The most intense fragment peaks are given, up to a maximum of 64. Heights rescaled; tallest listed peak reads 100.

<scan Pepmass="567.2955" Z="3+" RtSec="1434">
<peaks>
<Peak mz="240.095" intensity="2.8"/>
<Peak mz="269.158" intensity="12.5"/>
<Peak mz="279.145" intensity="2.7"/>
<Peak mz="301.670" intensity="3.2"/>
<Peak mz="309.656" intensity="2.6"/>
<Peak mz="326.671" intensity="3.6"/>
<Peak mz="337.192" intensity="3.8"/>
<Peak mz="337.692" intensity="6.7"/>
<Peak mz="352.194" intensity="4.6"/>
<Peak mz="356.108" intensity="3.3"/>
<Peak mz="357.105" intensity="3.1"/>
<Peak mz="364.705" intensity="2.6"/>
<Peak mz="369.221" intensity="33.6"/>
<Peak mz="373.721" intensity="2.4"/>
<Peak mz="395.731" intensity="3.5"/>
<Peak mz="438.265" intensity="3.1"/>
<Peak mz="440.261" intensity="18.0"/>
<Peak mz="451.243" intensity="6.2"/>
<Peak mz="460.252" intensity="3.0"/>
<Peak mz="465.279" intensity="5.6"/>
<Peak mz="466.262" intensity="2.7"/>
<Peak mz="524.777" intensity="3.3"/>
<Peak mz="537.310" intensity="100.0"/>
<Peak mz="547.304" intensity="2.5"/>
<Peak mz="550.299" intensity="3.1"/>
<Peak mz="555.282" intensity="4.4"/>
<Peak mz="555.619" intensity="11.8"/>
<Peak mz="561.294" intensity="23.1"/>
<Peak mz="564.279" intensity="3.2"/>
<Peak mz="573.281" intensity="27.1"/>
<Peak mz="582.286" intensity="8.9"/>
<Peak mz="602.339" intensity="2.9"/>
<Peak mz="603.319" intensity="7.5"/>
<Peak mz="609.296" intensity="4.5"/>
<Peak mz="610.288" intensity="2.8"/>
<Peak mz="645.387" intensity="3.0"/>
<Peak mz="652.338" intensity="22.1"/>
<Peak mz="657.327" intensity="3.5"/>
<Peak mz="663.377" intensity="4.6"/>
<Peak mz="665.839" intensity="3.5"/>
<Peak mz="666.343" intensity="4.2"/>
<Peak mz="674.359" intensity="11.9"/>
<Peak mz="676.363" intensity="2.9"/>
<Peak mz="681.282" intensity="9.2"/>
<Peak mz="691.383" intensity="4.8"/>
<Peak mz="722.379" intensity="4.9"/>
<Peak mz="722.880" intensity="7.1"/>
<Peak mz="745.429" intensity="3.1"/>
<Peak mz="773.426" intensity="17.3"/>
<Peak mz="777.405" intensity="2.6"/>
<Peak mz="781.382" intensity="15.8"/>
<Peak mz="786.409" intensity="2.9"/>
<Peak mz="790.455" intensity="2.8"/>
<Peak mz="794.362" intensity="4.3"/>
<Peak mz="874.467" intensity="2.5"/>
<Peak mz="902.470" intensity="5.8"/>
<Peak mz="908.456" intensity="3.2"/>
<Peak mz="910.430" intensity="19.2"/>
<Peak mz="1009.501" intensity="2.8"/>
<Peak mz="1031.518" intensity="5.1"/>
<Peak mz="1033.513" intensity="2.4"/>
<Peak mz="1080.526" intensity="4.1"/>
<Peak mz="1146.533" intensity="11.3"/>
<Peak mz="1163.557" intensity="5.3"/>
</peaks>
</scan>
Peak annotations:
- y3 +PPR, 369.221
- y4 +A, 440.261
- y5 +P, 537.310
- y5^2, 269.158
- y6 +D, 652.338
- y6^2, 326.671
- y7 +E, 781.382
- y8 +E, 910.430
- y9 +V, 1009.501
- y10 +A, 1080.526
- y11^2 +H, 609.296
- y12^2 +I, 665.839
- y13^2 +I, 722.379
- y14^2 +Q, 786.409
- b6, 691.383
- b7 +V, 790.455
- b7^2, 395.731
- b8^2 +E, 460.252
- b9^2 +E, 524.777
- b10 +D, 1163.557
- b10^2, 582.286
- y14-H2O^2, 777.405
- b2-NH3, 240.095
- b3-H2O, 352.194
- b4-H2O, 465.279
- b4-NH3, 466.262
- b5-H2O, 602.339
- b5-NH3, 603.319
- b5-H2O^2, 301.670
- b6-NH3, 674.359
- b6-H2O^2, 337.192
- b7-NH3, 773.426
- b8-NH3, 902.470
- b8-H2O^2, 451.243
- b9-NH3, 1031.518
- b10-NH3, 1146.533
- b10-H2O^2, 573.281
- b12-H2O^2, 657.327
- precursor-H2O^3, 561.294
- y12^2 13C, 666.343
- y13^2 13C, 722.880
ID: QQIIHAVEEDPAPPR
Confidence in the match: confident, 99%
Chemical formula: C74H118N22O24
Mass error: -2.5 ppm
Cleavages seen: 12 of 14
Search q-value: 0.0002
Species: Mycobacterium phage

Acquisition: Organism of origin: Mycobacterium phage Bxb1. Pelleted phage particles lysed in 5% SDS/TEAB, S-trap trypsin digestion, desalting; nanoElute 2 with Aurora C18 column, 60 min gradient, timsTOF Pro 2 DDA-PASEF. The sample: material: purified phage particles; extract: SDS lysate, S-trap tryptic digest. Protease used: trypsin. Instrument used: timsTOF Pro 2.